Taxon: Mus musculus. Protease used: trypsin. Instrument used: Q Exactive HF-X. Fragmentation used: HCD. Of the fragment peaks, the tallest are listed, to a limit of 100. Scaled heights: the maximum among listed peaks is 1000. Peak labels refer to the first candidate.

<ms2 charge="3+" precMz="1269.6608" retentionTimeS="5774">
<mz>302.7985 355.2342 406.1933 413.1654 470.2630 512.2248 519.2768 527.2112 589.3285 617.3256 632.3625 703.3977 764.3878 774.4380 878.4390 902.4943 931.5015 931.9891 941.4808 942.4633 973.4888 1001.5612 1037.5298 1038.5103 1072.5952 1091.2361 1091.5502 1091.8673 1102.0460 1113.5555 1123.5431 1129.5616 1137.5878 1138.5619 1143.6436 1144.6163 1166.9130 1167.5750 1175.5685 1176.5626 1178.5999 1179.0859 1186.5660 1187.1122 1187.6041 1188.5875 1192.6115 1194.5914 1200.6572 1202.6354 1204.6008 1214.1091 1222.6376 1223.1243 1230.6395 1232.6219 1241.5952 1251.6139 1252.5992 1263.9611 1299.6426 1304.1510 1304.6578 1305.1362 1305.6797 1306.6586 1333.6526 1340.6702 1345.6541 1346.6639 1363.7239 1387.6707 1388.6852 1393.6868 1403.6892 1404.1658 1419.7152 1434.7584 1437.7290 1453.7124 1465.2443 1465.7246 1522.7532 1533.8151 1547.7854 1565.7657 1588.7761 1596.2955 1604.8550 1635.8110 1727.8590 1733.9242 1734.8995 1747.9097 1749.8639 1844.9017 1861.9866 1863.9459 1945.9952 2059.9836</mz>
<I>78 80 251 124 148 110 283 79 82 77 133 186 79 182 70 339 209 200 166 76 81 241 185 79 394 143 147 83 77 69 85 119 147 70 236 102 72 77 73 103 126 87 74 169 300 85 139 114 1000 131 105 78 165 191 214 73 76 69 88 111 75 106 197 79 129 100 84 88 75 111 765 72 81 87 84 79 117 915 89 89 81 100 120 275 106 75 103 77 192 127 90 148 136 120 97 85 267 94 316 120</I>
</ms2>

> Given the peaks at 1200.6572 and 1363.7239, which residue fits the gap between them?
That is a gap of 163.0667, so it matches tyrosine (Y) (residue mass 163.0633).

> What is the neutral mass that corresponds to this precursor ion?
3805.961 Da = 3 × (m/z − 1.00728).

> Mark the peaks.
406.1933 is y4, 519.2768 is y5 +L, 632.3625 is y6 +I, 703.3977 is y7 +A, 774.4380 is y8 +A, 902.4943 is y9 +Q, 1001.5612 is y10 +V, 1072.5952 is y11 +A, 1143.6436 is y12 +A, 1200.6572 is y13 +G, 1363.7239 is y14 +Y, 1434.7584 is y15 +A, 1533.8151 is y16 +V, 1604.8550 is y17 +A, 1733.9242 is y18 +E, 1945.9952 is y20 +PD, 973.4888 is y20++, 1465.2443 is y29++, 355.2342 is b3 +LLQ, 470.2630 is b4 +D, 617.3256 is b5 +F, 764.3878 is b6 +F, 878.4390 is b7 +N, 1192.6115 is b10 +GKE, 1305.6797 is b11 +L, 1419.7152 is b12 +N, 1747.9097 is b15 +KSI, 1861.9866 is b16 +N, 931.5015 is b16++, 1037.5298 is b18++ +PD, 1102.0460 is b19++ +E, 1137.5878 is b20++ +A, 1187.1122 is b21++ +V, 1222.6376 is b22++ +A, 1304.1510 is b23++ +Y, 1403.6892 is b26++ +GAA, 1175.5685 is b10-NH3, 1178.5999 is b21-NH3++, 1214.1091 is b22-NH3++, 1635.8110 is b31-H2O++, 1263.9611 is p-NH3+++, 413.1654 is int(PDEA), 1176.5626 is b10-NH3 isotope, 1187.6041 is b21++ isotope, 1304.6578 is b23++ isotope

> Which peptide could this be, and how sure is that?
LLQDFFNGKELNKSINPDEAVAYGAAVQAAILSGDK
ID confidence: 99%

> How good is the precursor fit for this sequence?
Calculated m/z: 1269.6582; error: +2.1 ppm.

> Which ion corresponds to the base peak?
m/z 1200.6572: y13, the last 13 residues (GAAVQAAILSGDK), charge 1+.

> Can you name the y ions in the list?
y4, y5, y6, y7, y8, y9, y10, y11, y12, y13, y14, y15, y16, y17, y18, y20 and y29.

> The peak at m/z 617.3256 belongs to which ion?
m/z 617.3256 is due to b5, that is, the first 5 residues (LLQDF), charge 1+.